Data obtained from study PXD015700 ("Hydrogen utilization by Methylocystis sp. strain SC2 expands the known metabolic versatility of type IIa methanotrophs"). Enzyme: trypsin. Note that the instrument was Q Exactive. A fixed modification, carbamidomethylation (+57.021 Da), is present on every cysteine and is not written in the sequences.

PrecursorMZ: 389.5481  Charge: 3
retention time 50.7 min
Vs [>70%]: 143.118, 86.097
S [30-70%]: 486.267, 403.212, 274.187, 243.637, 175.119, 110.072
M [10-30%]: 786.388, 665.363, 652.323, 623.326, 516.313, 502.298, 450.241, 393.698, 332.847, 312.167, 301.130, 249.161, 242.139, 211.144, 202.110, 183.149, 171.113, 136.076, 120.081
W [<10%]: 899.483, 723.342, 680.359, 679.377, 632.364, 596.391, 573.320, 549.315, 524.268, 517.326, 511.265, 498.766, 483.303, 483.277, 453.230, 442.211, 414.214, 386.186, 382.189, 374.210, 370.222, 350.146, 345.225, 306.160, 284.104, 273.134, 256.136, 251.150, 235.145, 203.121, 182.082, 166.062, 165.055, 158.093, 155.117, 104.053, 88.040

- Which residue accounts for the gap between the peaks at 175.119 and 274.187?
  Gap 99.068: valine (V), residue mass 99.068.

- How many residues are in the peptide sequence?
  10 residues in total.

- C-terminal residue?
  R, that is, arginine.

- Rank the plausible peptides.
  GLPLYHPDVR, firm

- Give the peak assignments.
  86.097: Imm-L/I
143.118: a2+
274.187: y2+
486.267: y4+
175.119: y1+
243.637: y4++
110.072: Imm-H
183.149: int LP-CO
332.847: y8+++
312.167: y5++
136.076: Imm-Y
211.144: int LP
786.388: y6+
171.113: b2+
623.326: y5+
301.130: int YH
450.241: y7++
393.698: y6++
273.134: int YH-CO
498.766: y8++
414.214: int LYH
723.342: int PLYHPD
511.265: int PLYH
374.210: int PLY
88.040: Imm-D
158.093: y1-NH3+
350.146: int HPD